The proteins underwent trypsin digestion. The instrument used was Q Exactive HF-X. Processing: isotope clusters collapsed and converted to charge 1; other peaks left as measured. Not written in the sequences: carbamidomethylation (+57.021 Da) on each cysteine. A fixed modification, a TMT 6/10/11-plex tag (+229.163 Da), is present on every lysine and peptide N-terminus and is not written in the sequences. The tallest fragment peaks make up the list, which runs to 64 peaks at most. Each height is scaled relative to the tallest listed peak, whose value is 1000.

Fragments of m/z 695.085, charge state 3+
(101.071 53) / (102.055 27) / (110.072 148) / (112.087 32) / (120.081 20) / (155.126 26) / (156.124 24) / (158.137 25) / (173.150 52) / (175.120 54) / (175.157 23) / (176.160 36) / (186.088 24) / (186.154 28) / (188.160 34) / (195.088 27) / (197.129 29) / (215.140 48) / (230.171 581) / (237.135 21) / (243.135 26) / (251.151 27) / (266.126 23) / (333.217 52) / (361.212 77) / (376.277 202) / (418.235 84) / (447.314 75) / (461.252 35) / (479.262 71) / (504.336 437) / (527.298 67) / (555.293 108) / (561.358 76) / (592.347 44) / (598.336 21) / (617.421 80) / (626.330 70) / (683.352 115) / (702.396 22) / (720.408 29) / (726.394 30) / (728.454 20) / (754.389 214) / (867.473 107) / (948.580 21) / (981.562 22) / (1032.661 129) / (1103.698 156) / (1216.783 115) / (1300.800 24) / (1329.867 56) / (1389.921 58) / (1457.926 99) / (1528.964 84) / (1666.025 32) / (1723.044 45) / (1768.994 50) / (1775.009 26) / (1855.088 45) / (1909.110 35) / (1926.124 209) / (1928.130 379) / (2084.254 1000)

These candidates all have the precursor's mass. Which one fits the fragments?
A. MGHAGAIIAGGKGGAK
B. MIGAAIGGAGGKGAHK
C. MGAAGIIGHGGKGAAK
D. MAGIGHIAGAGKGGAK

Selected: A, MGHAGAIIAGGKGGAK.

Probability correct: 0.99
Assignments: 376.277 -> y1, 447.314 -> y2, 504.336 -> y3, 561.358 -> y4, 1032.661 -> y7, 1103.698 -> y8, 1216.783 -> y9, 1329.867 -> y10, 1457.926 -> y12, 1528.964 -> y13, 1666.025 -> y14, 1723.044 -> y15, 361.212 -> b1, 418.235 -> b2, 555.293 -> b3, 626.330 -> b4, 683.352 -> b5, 754.389 -> b6, 867.473 -> b7, 333.217 -> a1, 527.298 -> a3, 598.336 -> a4, 726.394 -> a6, 186.088 -> internal AGG, 195.088 -> internal GH, 266.126 -> internal GHA, 110.072 -> imm H, 230.171 -> intact tag